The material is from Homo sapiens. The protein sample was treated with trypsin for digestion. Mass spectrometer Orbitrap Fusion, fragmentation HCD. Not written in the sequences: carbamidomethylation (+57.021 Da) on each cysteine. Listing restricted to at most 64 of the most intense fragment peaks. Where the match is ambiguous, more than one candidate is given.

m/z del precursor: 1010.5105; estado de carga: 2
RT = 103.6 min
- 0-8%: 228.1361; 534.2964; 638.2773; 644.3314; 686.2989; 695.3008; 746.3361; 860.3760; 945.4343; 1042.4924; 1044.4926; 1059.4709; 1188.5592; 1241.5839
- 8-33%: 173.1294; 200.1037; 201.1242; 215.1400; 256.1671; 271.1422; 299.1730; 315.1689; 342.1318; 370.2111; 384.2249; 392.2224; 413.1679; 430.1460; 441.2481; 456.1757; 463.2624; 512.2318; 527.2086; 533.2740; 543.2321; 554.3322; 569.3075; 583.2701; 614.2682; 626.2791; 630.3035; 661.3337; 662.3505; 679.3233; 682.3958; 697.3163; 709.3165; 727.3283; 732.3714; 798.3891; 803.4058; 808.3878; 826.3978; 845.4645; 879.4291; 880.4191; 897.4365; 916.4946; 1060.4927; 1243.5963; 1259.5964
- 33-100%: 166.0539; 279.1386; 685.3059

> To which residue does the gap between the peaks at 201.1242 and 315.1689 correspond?
Spacing 114.0447 -> asparagine (N), residue mass 114.0429.

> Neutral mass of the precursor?
Neutral mass: 2019.006 Da; formula: (m/z − 1.00728) × 2.

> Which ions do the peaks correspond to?
166.0539 = y_1 +M[+15.9949]; 279.1386 = y_2 +L; 392.2224 = y_3 +I; 463.2624 = y_4 +A; 534.2964 = y_5 +A; 662.3505 = y_6 +Q; 201.1242 = b_2 +SI; 315.1689 = b_3 +N; 727.3283 = b_7; 826.3978 = b_8 +V; 897.4365 = b_9 +A; 1060.4927 = b_10 +Y; 1188.5592 = b_12 +GA; 1259.5964 = b_13 +A; 215.1400 = y_2-CH4SO; 638.2773 = b_6-H2O; 709.3165 = b_7-H2O; 808.3878 = b_8-H2O; 879.4291 = b_9-H2O; 1042.4924 = b_10-H2O; 1241.5839 = b_13-H2O; 173.1294 = a_2; 200.1037 = QA internal; 228.1361 = IN internal; 256.1671 = AAI internal; 271.1422 = QAA internal; 299.1730 = AVQ internal; 342.1318 = PDE internal; 370.2111 = AAVQ internal; 384.2249 = QAAI internal; 413.1679 = PDEA internal; 456.1757 = NPDE internal

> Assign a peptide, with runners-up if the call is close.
{"SINPDEAVAYGAAVQAAILM[+15.9949]": "99%"}

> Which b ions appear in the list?
b2, b3, b7, b8, b9, b10, b12 and b13.